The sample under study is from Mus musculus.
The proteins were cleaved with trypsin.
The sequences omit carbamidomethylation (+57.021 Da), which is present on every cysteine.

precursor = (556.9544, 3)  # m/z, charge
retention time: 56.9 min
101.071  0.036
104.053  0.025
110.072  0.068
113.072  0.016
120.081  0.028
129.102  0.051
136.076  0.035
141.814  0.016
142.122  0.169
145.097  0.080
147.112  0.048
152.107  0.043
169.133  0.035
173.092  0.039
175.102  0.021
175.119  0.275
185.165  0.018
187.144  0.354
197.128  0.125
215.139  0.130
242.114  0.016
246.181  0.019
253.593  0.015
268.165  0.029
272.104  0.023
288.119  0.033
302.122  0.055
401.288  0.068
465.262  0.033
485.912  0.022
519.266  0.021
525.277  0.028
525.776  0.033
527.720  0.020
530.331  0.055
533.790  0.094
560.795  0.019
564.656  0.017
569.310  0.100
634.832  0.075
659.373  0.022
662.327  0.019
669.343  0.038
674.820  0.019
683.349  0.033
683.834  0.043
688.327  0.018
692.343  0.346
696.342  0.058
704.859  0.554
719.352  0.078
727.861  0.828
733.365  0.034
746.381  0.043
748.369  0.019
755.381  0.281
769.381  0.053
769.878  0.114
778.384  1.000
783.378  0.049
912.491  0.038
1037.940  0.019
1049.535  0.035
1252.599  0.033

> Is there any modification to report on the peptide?
Yes, as follows: formylation on S4.

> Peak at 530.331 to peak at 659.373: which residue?
The gap is 129.042, which matches glutamate (E), residue mass 129.043.

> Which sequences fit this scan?
ITAS[+27.9949]MAHNREELLR
Confidence in the match: 90%

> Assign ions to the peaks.
y(13)++ at 778.384, y(12)++ at 727.861, a(2)+ at 187.144, y(11)++ at 692.343, y(1)+ at 175.119, b(2)+ at 215.139, b(2)-H2O+ at 197.128, y(13)-NH3++ at 769.878, y(9)++ at 569.310, y(8)++ at 533.790, int TA-CO at 145.097, y(12)-NH3++ at 719.352, y(10)++ at 634.832, imm(H) at 110.072, y(3)+ at 401.288, y(4)+ at 530.331, y(13)-H2O++ at 769.381, y(11)-NH3++ at 683.834, int TA at 173.092, y(7)-NH3+ at 912.491, int TAS[+27.9949] at 288.119, y(7)++ at 465.262, y(8)-NH3++ isotope at 525.776, b(3)-H2O+ at 268.165, y(8)-NH3++ at 525.277, imm(M) at 104.053, y(5)+ at 659.373, y(9)-NH3++ at 560.795

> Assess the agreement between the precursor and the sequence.
The mass error is 0.0 ppm, as the calculated m/z is 556.9544.

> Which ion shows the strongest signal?
m/z: 778.384 | Ion: y(13)++ | Description: the last 13 residues (TASMAHNREELLR), charge 2+

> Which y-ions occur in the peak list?
y1, y3, y4, y5, y7, y8, y9, y10, y11, y12 and y13.

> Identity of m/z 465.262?
The ion y(7)++ accounts for m/z 465.262: the last 7 residues (NREELLR), charge 2+.